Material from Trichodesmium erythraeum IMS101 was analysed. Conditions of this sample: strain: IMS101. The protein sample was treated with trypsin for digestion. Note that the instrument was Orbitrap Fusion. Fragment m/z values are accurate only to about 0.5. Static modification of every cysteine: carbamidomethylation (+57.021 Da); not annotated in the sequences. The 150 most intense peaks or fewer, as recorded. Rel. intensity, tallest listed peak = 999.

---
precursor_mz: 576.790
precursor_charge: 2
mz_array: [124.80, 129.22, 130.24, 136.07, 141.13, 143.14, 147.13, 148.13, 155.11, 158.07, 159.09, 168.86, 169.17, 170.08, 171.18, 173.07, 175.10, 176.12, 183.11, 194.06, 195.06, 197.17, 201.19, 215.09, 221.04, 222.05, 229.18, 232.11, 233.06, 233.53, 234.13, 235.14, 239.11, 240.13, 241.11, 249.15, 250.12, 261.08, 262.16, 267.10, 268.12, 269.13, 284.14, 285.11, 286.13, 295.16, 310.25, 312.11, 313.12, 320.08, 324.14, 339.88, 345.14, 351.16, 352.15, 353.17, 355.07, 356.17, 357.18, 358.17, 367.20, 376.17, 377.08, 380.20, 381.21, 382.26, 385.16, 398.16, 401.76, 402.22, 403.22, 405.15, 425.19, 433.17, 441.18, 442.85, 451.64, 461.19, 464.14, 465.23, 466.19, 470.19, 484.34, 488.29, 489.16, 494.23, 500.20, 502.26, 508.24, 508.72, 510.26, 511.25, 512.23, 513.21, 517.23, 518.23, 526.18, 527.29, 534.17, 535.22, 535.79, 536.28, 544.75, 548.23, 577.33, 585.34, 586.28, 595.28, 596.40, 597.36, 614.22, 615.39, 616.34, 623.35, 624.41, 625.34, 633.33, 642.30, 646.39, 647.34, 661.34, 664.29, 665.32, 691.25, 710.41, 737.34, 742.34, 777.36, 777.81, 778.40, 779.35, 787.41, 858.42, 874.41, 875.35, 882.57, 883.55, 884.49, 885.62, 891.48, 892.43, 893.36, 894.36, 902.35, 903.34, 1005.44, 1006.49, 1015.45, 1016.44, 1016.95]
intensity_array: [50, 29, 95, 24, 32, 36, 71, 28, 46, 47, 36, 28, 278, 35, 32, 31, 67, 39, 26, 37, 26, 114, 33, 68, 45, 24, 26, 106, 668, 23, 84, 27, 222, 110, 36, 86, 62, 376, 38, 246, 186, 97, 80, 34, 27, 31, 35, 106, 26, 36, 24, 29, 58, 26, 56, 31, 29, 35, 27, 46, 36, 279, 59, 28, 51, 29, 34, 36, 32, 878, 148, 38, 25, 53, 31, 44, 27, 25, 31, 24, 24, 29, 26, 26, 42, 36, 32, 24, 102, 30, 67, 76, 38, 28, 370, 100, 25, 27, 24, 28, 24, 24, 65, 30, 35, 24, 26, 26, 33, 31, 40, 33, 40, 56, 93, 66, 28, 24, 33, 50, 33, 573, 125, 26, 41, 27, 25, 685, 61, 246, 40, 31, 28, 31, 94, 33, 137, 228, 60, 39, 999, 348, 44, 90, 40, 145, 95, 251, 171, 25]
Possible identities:
#1 M(ox)LDLFDGIGR | 99%
Explained intensity: 49%
Organism: Trichodesmium erythraeum
Neutral mass: 1151.565 Da
Fragment ions: 175.10 y1, 232.11 y2, 345.14 y3, 402.22 y4, 517.23 y5, 664.29 y6, 777.36 y7, 892.43 y8, 1005.44 y9, 261.08 b2, 376.17 b3, 489.16 b4, 158.07 y1-NH3, 215.09 y2-NH3, 874.41 y8-H2O, 875.35 y8-NH3, 358.17 b3-H2O, 233.06 a2, 461.19 a4, 377.08 b3 isotope, 403.22 y4 isotope, 518.23 y5 isotope, 665.32 y6 isotope, 893.36 y8 isotope, 1006.49 y9 isotope